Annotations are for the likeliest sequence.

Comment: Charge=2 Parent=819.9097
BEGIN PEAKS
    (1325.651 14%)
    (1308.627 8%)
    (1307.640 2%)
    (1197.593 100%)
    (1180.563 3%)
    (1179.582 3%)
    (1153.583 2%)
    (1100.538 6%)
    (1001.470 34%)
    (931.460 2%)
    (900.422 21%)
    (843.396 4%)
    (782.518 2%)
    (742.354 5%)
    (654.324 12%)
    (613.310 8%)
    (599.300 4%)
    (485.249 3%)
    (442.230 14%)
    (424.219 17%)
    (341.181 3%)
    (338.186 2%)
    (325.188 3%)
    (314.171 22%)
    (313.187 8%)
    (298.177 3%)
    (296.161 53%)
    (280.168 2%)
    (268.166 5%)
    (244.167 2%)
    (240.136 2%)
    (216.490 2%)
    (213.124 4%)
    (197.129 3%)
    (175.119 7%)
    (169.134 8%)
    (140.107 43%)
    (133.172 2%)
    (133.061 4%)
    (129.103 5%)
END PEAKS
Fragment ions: y1 +R = 175.12 | y2 +Y = 338.19 | y3 +F = 485.25 | y5 +GA = 613.31 | y6 +E = 742.35 | y7 +T = 843.40 | y8 +G = 900.42 | y9 +T = 1001.47 | y10 +V = 1100.54 | y11 +P = 1197.59 | y11^2+ = 599.30 | y12 +Q = 1325.65 | b2 +EK[Propionyl] = 314.17 | b3 +Q = 442.23 | y11-H2O = 1179.58 | y11-NH3 = 1180.56 | y12-H2O = 1307.64 | y12-NH3 = 1308.63 | y12-H2O^2+ = 654.32 | b2-H2O = 296.16 | b3-H2O = 424.22 | internal PV-CO = 169.13 | internal PV = 197.13 | internal PVT-H2O = 280.17 | internal PVT = 298.18 | internal K[Propionyl]Q = 313.19 | internal QPV = 325.19
Interpretation: EK[Propionyl]QPVTGTEGAFYR - 90%
Mods: propionylation on K2
Elemental formula: C73H111N19O24
Calculated monoisotopic mass: 1637.8049 Da
Error: -0.1 ppm
Bond coverage: 11 of 13
Protein match: LIM and cysteine-rich domains protein 1 (LMCD1, Q9NZU5)
Protein positions: 140-153
Residues whose order the peaks leave open: E1-K2, G10-A11

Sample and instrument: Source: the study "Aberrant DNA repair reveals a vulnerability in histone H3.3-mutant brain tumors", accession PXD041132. Material from Homo sapiens was analysed. Recorded for this sample: strain: U2OS; material: cells (histone gel bands from total extract). Proteins were cut into peptides with trypsin. Instrument used: Q Exactive HF. Fragmentation used: HCD.